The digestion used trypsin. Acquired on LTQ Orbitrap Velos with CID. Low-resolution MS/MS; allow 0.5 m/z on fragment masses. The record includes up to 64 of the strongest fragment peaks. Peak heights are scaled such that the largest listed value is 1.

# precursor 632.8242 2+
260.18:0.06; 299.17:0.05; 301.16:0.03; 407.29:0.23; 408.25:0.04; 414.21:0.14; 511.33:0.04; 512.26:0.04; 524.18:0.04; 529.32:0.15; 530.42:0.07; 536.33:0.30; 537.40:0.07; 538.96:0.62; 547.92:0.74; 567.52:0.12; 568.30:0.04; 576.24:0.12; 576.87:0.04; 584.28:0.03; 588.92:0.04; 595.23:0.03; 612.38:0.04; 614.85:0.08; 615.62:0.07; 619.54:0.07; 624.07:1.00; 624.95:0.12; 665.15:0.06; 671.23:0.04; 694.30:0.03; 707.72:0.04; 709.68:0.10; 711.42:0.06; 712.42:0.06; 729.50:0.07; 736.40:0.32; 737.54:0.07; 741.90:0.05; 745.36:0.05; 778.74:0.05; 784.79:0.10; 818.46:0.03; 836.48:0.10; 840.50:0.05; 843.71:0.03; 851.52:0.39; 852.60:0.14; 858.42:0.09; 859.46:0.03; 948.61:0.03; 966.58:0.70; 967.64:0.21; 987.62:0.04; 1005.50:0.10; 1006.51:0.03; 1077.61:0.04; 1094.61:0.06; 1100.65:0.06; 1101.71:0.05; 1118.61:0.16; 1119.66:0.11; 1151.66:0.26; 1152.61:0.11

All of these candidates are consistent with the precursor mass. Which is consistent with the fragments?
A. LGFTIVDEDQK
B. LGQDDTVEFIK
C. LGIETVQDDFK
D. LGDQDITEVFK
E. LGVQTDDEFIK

Choice B (LGQDDTVEFIK).

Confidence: 0.99
Labelled peaks: 260.18 y2 | 407.29 y3 | 536.33 y4 | 736.40 y6 | 851.52 y7 | 966.58 y8 | 1094.61 y9 | 547.92 y9(2+) | 1151.66 y10 | 576.24 y10(2+) | 299.17 b3 | 414.21 b4 | 529.32 b5 | 729.50 b7 | 858.42 b8 | 1005.50 b9 | 1118.61 b10 | 1077.61 y9-17 | 538.96 y9-18(2+) | 567.52 y10-18(2+) | 511.33 b5-18 | 512.26 b5-17 | 612.38 b6-18 | 711.42 b7-18 | 712.42 b7-17 | 840.50 b8-18 | 987.62 b9-18 | 1100.65 b10-18 | 624.07 precursor-18(2+) | 408.25 y3+i | 530.42 b5+i | 537.40 y4+i | 737.54 y6+i | 852.60 y7+i | 859.46 b8+i | 967.64 y8+i | 1006.51 b9+i | 1101.71 b10-18+i | 1119.66 b10+i | 1152.61 y10+i